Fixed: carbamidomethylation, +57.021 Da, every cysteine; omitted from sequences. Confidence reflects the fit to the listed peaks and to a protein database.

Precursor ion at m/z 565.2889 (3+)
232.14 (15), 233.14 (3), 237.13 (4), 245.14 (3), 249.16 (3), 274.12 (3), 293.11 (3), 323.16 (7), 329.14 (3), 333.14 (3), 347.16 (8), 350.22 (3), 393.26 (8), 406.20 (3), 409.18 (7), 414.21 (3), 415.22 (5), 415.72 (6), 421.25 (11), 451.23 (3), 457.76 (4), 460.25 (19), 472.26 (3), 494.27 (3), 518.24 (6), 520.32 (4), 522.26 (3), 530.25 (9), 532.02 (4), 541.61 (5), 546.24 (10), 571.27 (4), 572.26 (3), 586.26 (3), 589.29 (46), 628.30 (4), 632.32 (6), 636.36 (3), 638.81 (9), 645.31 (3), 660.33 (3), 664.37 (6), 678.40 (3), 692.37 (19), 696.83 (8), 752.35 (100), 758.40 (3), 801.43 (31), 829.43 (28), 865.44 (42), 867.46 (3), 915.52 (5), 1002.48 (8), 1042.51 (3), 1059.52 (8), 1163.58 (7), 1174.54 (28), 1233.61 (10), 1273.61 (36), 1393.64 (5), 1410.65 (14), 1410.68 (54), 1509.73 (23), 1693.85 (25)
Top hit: ALVHVDGHLYELDGR
Match probability: 99%
Could also be: n/a
Modifications: none
Molecular formula: C75H116N22O23
Precursor error: -8.0 ppm
Matched intensity: 79%
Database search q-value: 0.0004
Source protein: Ubiquitin carboxyl-terminal hydrolase isozyme L3 (Uchl3, Q9JKB1)
Residues: 172-186
Neutral mass: 1692.845 Da
Cleavage: one end was not made by the enzyme
Order not shown by the fragments: G14-R15
Assignments: y_2 at 232.14 | int(VH) at 237.13 | int(YE) at 293.11 | y_3 at 347.16 | int(LVH) at 350.22 | int(LYE) at 406.20 | int(HVDG) at 409.18 | b_8(2+) at 415.22 | b_4 at 421.25 | int(VHVD) at 451.23 | y_4 at 460.25 | b_5 at 520.32 | y_9(2+) at 530.25 | y_14(3+) at 541.61 | y_5-H2O at 571.27 | y_5-NH3 at 572.26 | y_5 at 589.29 | y_11-H2O(2+) at 628.30 | a_7 at 664.37 | b_7 at 692.37 | y_12-H2O(2+) at 696.83 | y_6 at 752.35 | a_8 at 801.43 | b_8 at 829.43 | y_7 at 865.44 | y_8 at 1002.48 | y_9 at 1059.52 | y_10 at 1174.54 | y_11 at 1273.61 | y_12-NH3 at 1393.64 | y_12 at 1410.68 | y_13 at 1509.73 | parent at 1693.85

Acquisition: Sample source (organism): Mus musculus. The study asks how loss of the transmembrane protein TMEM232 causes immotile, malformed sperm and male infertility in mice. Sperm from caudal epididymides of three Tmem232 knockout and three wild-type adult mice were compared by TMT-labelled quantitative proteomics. Recorded for this sample: material: sperm from caudal epididymis; time: 8 weeks old; multiplexed genotypes: Tmem232 knockout and wild type. Enzyme: trypsin. The instrument was timsTOF Pro. Fragment m/z values are singly charged equivalents where a charge could be assigned, and as recorded otherwise.